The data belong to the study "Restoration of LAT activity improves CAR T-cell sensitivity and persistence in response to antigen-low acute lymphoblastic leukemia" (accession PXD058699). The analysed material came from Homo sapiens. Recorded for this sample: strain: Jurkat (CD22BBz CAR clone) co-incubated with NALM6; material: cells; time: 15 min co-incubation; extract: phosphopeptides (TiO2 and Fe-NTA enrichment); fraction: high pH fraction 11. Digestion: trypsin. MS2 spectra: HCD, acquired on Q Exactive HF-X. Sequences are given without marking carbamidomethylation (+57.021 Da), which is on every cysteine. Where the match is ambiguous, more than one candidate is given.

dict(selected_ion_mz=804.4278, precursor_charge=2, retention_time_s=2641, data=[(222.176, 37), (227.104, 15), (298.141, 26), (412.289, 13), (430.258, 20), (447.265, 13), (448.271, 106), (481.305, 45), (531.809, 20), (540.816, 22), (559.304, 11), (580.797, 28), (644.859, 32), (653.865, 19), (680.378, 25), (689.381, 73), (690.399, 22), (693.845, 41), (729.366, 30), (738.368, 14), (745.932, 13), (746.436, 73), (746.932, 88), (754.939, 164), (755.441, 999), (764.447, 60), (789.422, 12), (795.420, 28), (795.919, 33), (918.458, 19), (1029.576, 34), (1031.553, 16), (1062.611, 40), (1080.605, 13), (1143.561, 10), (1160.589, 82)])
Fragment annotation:
222.176: y2 +AK[Label:2H(4)]
448.271: y4 +PE
690.399: y6 +LE
1029.576: y9 +PLE
412.289: b3 +R[Label:13C(6)]SR[Label:13C(6)]
789.422: b6 +S[Phospho]PL
918.458: b7 +E
1031.553: b8 +L
1160.589: b9 +E
580.797: b9++
693.845: b11++ +PE
729.366: b12++ +A
430.258: y4-H2O
559.304: y5-H2O
481.305: b4-H3PO4
1062.611: b9-H3PO4
1143.561: b9-NH3
531.809: b9-H3PO4++
644.859: b11-H3PO4++
680.378: b12-H3PO4++
755.441: precursor-H3PO4++
795.420: precursor-H2O++
795.919: precursor-NH3++
227.104: int(EP)
298.141: int(PEA)
Sequences that fit:
1. R[Label:13C(6)]SR[Label:13C(6)]S[Phospho]PLELEPEAK[Label:2H(4)] (strong, 95%)
2. R[Label:13C(6)]S[Phospho]R[Label:13C(6)]SPLELEPEAK[Label:2H(4)] (very weak, 5%)
Same sequence; the site is what is uncertain.
Formula: C52[13C]12H107[2H]4N20O25P
Calculated monoisotopic mass: 1606.8421 Da
Precursor mass error: -0.6 ppm
Bond coverage: 8 of 12
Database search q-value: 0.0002
Organism: Homo sapiens